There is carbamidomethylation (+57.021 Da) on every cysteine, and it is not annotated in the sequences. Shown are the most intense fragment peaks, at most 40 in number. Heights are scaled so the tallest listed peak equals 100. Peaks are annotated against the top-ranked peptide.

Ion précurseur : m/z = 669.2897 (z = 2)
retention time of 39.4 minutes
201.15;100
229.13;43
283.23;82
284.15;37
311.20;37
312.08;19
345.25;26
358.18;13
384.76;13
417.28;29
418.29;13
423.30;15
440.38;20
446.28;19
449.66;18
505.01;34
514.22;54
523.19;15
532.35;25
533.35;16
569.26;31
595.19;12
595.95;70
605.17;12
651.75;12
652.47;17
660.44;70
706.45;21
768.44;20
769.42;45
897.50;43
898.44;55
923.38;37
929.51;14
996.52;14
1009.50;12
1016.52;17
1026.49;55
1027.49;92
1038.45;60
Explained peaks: a2 201.15, b2 229.13, y3 345.25, y4 446.28, p-18^2 660.44, y6 706.45, y8 923.38, y9 1038.45
Assignment: DIADGCMETPTK
Assignment confidence: 99%
PTMs: only the fixed ones
Formula: C53H88N14O22S2
From protein: AHNAK nucleoprotein 2 (Ahnak2, A0A7N9VR94)
Residues: 213-224
Organism: Mus musculus
Neutral mass: 1336.565 Da

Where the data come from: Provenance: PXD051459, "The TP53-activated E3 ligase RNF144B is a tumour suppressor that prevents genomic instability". Source organism: Mus musculus. Recorded for this sample: material: oncogene-expressing (E1A, HRas G12V) mouse embryonic fibroblasts; genotype: control shRNA (Renilla); medium: DMEM with 10% FBS. For digestion, trypsin was used. The mass spectrometer used was Orbitrap Eclipse, with HCD as the fragmentation method. Fragments were measured at unit resolution, so match them within 0.5 m/z.